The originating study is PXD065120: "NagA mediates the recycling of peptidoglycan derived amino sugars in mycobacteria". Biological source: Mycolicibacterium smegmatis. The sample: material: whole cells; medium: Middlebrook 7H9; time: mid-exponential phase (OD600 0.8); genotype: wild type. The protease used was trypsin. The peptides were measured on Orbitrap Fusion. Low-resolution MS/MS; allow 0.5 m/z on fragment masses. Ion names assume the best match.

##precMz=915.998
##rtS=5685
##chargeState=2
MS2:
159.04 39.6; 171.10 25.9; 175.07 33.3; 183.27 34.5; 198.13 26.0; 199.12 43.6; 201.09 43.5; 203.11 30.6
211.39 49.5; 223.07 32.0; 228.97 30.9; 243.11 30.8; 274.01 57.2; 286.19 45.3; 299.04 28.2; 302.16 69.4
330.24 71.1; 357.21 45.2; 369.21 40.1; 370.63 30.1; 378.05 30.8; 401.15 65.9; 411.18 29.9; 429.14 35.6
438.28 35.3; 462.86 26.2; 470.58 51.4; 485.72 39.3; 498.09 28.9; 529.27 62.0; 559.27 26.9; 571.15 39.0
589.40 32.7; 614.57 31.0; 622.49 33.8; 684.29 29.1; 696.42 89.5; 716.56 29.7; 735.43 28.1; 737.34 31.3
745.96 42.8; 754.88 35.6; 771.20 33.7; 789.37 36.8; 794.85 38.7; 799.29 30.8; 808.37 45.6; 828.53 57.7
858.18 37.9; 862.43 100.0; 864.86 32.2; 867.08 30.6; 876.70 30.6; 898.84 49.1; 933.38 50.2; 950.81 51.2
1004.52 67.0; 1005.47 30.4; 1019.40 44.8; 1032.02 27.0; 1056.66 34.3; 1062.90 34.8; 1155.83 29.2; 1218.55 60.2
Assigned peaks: {"a2": 171.10, "b2": 199.12, "a3": 302.16, "b3": 330.24, "b4-H2O": 411.18, "b4": 429.14, "y11++": 559.27, "y5": 589.40, "b7-H2O": 696.42, "y8": 862.43, "y9": 933.38, "y10": 1004.52, "y10 isotope": 1005.47, "y12": 1218.55}
Best hit: VVMVALTLAAGDTELAEK [confident]
Mods: none; Monoisotopic mass: 1829.9809 Da; Explained intensity: 28%; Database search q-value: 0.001; Source protein: Ribonucleoside-diphosphate reductase subunit alpha 1 (nrdE1, P0CG99); Position in protein: 138-155; Precursor neutral mass: 1829.981 Da